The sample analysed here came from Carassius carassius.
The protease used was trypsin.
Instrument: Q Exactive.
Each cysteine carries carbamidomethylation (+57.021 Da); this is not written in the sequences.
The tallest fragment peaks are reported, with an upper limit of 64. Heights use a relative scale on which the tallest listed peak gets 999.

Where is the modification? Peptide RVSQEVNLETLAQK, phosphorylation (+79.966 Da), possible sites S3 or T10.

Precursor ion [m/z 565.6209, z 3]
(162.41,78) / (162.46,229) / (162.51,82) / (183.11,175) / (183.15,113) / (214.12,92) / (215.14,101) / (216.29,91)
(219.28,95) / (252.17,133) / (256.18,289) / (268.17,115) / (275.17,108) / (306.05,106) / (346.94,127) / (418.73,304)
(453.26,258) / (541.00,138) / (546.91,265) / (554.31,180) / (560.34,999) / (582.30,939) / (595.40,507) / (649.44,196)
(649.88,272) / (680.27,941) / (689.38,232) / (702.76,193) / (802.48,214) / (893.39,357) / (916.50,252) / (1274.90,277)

The modified residue is S3: RVS(+79.97)QEVNLETLAQK. On the basis of y5 at 560.34, b5 at 680.27 and b7 at 893.39, the site that fits is S3, not T10.

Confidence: 99%
Peaks accounted for: 275.17 y2, 560.34 y5, 689.38 y6, 802.48 y7, 916.50 y8, 256.18 b2, 680.27 b5, 893.39 b7, 453.26 b4-H3PO4, 582.30 b5-H3PO4, 214.12 int. VN, 215.14 int. TL